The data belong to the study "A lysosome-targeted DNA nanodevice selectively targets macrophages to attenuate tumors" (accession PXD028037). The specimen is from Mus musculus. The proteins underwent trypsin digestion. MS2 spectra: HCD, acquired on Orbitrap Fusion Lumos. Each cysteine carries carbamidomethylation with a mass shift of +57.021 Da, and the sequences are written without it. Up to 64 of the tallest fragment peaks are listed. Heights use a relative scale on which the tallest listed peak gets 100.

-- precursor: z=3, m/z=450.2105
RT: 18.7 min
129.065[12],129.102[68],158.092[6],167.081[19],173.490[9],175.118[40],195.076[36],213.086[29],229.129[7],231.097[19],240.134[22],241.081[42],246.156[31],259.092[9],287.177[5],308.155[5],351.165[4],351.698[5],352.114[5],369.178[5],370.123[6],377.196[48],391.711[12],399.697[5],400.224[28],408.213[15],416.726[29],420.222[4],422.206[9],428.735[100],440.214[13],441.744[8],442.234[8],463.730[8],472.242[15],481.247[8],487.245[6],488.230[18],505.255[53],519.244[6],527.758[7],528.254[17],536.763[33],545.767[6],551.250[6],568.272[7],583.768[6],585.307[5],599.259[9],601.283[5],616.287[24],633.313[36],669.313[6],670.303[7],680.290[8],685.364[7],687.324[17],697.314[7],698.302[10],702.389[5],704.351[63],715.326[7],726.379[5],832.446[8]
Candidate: EEEEKAQQMAR
Certainty: 99%
Modifications: none; Molecular formula: C53H89N17O22S; Calculated monoisotopic mass: 1347.6089 Da; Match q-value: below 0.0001; Protein match: Hematopoietic lineage cell-specific protein (Hcls1, P49710); Position in protein: 253-263; Organism: Mus musculus; Residues the ladder does not order: none
Matched peaks: 158.092 is y1-NH3+; 175.118 is y1+; 229.129 is y2-NH3+; 231.097 is a2+; 241.081 is b2-H2O+; 246.156 is y2+; 259.092 is b2+; 370.123 is b3-H2O+; 377.196 is y3+; 408.213 is y7-NH3++; 416.726 is y7++; 472.242 is y8-H2O++; 481.247 is y8++; 487.245 is y4-H2O+; 488.230 is y4-NH3+; 505.255 is y4+; 536.763 is y9-H2O++; 545.767 is y9++; 601.283 is y10-H2O++; 616.287 is y5-NH3+; 633.313 is y5+; 687.324 is y6-NH3+; 698.302 is b6-H2O+; 704.351 is y6+; 832.446 is y7+